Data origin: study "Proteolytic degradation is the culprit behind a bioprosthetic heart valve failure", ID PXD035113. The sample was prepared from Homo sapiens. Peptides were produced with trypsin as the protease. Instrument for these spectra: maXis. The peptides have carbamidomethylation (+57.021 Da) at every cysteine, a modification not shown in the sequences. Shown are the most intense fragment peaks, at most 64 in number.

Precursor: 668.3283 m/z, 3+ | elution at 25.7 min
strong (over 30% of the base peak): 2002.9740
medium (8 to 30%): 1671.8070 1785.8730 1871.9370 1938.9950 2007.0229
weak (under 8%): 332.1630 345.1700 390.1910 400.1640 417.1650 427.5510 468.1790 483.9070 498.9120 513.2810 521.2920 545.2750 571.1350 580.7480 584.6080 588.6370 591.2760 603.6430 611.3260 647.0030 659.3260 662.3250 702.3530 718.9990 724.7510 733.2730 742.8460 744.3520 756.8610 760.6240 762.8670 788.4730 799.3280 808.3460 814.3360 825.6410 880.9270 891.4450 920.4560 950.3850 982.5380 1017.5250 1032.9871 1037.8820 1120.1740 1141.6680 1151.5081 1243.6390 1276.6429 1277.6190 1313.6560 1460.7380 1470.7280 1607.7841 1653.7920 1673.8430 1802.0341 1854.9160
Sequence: MSIFGHSM(+15.99)GGHGALICALK
Match probability: 0.90
Other contenders: none
Monoisotopic mass: 2001.9587 Da
Error: +2.2 ppm
Matched intensity: 53%
Bonds covered: 7 of 18
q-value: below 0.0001
Protein: S-formylglutathione hydrolase (ESD, P10768)
Position in protein: 143-161
Taxon: Homo sapiens
Precursor neutral mass: 2001.963 Da
Residues whose order the peaks leave open: S2-I3, G5-S7, M8-G10, H11-G12, A13-I15, C16-K19
Annotation: 2002.9740 = p | 1871.9370 = y18 | 1671.8070 = y16 | 762.8670 = y15^2 | 1313.6560 = y13-NH3 | 662.3250 = p-H2O^3 | 1653.7920 = y16-H2O | 1151.5081 = b12-CH4SO | 332.1630 = b3 | 1460.7380 = y15-CH4SO | 788.4730 = y7 | 1854.9160 = y18-NH3 | 982.5380 = y9 | 1243.6390 = y12 | 756.8610 = b15^2